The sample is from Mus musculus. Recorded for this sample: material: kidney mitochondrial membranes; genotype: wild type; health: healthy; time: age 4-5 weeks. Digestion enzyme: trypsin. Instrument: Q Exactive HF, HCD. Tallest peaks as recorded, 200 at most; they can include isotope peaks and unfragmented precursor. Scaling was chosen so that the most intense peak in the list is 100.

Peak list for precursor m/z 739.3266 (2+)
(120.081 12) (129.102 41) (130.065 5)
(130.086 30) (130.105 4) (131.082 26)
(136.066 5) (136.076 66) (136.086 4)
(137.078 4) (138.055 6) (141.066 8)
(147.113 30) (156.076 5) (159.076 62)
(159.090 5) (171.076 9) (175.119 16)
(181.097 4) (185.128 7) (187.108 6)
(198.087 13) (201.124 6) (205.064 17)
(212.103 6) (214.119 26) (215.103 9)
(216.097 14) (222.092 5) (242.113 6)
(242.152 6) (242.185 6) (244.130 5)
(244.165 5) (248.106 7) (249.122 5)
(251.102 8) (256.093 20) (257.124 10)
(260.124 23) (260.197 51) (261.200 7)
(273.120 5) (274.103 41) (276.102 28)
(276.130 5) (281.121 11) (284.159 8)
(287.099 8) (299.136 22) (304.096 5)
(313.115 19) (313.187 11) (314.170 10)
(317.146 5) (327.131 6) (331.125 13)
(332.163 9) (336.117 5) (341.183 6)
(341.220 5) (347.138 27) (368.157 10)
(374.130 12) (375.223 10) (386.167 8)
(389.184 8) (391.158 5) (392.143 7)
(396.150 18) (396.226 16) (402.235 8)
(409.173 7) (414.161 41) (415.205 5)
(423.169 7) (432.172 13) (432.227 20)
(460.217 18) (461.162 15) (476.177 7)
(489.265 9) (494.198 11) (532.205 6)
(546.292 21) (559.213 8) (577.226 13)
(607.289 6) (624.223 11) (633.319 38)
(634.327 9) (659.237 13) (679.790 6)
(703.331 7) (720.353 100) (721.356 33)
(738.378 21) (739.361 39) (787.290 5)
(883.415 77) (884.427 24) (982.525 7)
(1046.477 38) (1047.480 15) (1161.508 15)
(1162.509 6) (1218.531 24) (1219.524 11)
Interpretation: TGTGDYYSSGNDLK (99%)
Theoretical neutral mass: 1476.6369 Da
Mass error: +1.2 ppm
Share of listed intensity explained: 60%
Backbone bonds with an ion: 12 of 13
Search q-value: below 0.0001
From protein: Enoyl-CoA delta isomerase 3, peroxisomal (Eci3, Q78JN3)
Observed mass: 1476.639 Da
Cleavage: one end was not made by the enzyme
Order not fixed by the main ion series: T1-G2
Interpreted peaks: y1 +K (147.113); y2 +L (260.197); y3 +D (375.223); y4 +N (489.265); y5 +G (546.292); y6 +S (633.319); y7 +S (720.353); y8 +Y (883.415); y9 +Y (1046.477); y10 +D (1161.508); y11 +G (1218.531); b2 +TG (159.076); b3 +T (260.124); b4 +G (317.146); b5 +D (432.172); y1-H2O (129.102); y1-NH3 (130.086); y2-H2O (242.185); y7-NH3 (703.331); y13-H2O++ (679.790); b2-H2O (141.066); b3-H2O (242.113); b4-H2O (299.136); b5-H2O (414.161); b6-H2O (577.226); a2 (131.082); int GTG-H2O (198.087); int GTG (216.097); int YS (251.102); int TGD-H2O (256.093); int TGD (274.103); int GND (287.099); int YY (327.131); int GTGD (331.125); int GDY (336.117); int SGND (374.130); imm Y (136.076); y1-H2O M+1 (130.105); imm Y M+1 (137.078); y2 M+1 (261.200); y6 M+1 (634.327); y7 M+1 (721.356); y9 M+1 (1047.480); y10 M+1 (1162.509)